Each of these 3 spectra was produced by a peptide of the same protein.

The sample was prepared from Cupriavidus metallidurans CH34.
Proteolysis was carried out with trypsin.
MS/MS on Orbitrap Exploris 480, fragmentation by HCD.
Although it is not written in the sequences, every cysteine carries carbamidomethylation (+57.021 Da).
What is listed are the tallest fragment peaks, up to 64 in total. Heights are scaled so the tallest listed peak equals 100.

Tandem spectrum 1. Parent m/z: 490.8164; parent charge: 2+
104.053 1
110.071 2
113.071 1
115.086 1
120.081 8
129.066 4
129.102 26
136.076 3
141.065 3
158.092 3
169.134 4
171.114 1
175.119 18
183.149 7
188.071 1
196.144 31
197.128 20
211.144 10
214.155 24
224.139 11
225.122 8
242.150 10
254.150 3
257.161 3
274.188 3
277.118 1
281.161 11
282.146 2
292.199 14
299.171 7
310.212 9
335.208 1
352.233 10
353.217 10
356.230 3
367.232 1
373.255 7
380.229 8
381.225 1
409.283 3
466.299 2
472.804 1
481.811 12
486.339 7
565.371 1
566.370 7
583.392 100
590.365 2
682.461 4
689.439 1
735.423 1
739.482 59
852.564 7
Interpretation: QLGVPLVVR
Chance of being right: 0.99
What each peak is:
ion	m/z
y1-NH3	158.09
internal VP-CO	169.13
internal LG	171.11
y1	175.12
internal PL-CO	183.15
internal VP	197.13
internal PL	211.14
a2	214.16
b2-H2O	224.14
b2-NH3	225.12
b2	242.15
internal GVP	254.15
y2-NH3	257.16
y2	274.19
b3-H2O	281.16
b3-NH3	282.15
y5²⁺	292.20
b3	299.17
internal VPL	310.21
y3-NH3	356.23
internal LGVP	367.23
y3	373.26
b4-H2O	380.23
internal VPLV	409.28
precursor-H2O²⁺	481.81
y4	486.34
y5-NH3	566.37
y5	583.39
b6-H2O	590.37
y6	682.46
b7-H2O	689.44
y7	739.48
y8	852.56

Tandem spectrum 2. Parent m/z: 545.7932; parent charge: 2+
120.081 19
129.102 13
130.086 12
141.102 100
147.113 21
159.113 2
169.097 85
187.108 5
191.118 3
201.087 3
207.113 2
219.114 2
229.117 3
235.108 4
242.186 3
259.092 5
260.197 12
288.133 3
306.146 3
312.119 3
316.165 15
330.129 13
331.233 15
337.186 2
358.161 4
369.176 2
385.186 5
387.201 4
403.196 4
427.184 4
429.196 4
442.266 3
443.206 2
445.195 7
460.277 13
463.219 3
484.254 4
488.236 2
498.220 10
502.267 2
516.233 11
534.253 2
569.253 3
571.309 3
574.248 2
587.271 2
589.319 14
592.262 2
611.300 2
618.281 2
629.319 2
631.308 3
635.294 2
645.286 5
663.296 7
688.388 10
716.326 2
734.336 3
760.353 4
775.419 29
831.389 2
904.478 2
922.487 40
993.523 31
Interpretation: PAFSVEEALK
Chance of being right: 0.99
What each peak is:
ion	m/z
F immonium	120.08
y1-H2O	129.10
y1-NH3	130.09
a2	141.10
y1	147.11
internal SV-CO	159.11
b2	169.10
internal SV	187.11
internal AF-CO	191.12
internal EA	201.09
internal FS-CO	207.11
internal AF	219.11
internal VE	229.12
internal FS	235.11
y2-H2O	242.19
internal EE	259.09
y2	260.20
internal AFS-H2O	288.13
internal AFS	306.15
internal EEA-H2O	312.12
b3	316.17
internal EEA	330.13
y3	331.23
internal VEE	358.16
b4-H2O	385.19
b4	403.20
internal VEEA	429.20
y4-H2O	442.27
internal SVEE	445.20
y4	460.28
internal FSVE	463.22
b5-H2O	484.25
b5	502.27
y5-H2O	571.31
y5	589.32
b6	631.31
y6	688.39
b7	760.35
y7	775.42
b8	831.39
y8-H2O	904.48
y8	922.49
y9	993.52

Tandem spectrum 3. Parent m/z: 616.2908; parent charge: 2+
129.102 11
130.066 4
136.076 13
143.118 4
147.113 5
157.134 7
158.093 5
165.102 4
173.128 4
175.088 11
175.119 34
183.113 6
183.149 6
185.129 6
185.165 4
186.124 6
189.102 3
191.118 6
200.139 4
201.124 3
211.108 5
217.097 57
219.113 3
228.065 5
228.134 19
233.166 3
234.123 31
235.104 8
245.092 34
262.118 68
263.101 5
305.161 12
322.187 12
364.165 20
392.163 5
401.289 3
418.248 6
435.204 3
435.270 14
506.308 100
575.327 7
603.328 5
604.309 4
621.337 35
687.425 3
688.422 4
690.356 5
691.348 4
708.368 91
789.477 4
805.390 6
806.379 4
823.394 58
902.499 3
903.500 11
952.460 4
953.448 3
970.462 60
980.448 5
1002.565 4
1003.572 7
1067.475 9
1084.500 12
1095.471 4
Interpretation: FNFDSN[Deamidated]ALFR
Chance of being right: 0.99
What each peak is:
ion	m/z
internal AL-CO	157.13
y1-NH3	158.09
y1	175.12
internal AL	185.13
a2	234.12
b2-NH3	245.09
b2	262.12
internal FD	263.10
y2-NH3	305.16
y2	322.19
b3-NH3	392.16
y3-NH3	418.25
y3	435.27
y4	506.31
y5-NH3	604.31
y5	621.34
y6-H2O	690.36
y6	708.37
y7-H2O	805.39
y7	823.39
y8-H2O	952.46
y8	970.46
y9-NH3	1067.48
y9	1084.50

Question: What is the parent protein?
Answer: Succinate--CoA ligase [ADP-forming] subunit beta (sucC, Q1LR71).

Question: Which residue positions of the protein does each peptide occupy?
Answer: PAFSVEEALK (24-33), FNFDSNALFR (216-225), QLGVPLVVR (340-348).

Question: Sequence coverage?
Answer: The coverage comes to 29 of 388 residues, or 7%.